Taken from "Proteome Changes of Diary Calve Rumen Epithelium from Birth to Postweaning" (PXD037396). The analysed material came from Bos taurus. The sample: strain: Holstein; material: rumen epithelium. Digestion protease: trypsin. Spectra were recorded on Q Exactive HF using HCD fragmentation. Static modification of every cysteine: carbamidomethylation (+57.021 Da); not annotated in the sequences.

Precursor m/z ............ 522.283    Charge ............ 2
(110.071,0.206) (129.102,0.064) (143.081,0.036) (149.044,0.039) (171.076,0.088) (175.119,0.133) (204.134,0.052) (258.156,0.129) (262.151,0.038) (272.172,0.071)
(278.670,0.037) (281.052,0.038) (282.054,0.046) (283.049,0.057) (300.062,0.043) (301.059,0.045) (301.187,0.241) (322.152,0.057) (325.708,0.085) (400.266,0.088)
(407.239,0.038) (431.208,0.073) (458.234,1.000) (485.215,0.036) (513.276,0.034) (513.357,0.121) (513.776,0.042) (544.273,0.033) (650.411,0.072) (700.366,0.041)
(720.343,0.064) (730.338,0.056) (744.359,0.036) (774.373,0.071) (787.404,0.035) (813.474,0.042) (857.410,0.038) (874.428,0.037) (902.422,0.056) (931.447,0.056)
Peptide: ETYHIKPR
Confidence in the match: very strong, 99%
Could also be: -
Modified residues: none | Formula: C47H74N14O13 | Bond coverage: 6 of 7 | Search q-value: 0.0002 | Protein match: Peroxisomal bifunctional enzyme (EHHADH, A0AAA9SND8) | Location: 605-612 | Observed mass: 1042.551 Da | Residues whose order the peaks leave open: E1-T2
Explained peaks: 110.071 immonium H; 175.119 y1; 272.172 y2; 325.708 y5++; 400.266 y3; 407.239 y6++; 513.276 p-H2O++; 513.357 y4; 513.776 p-NH3++; 650.411 y5; 813.474 y6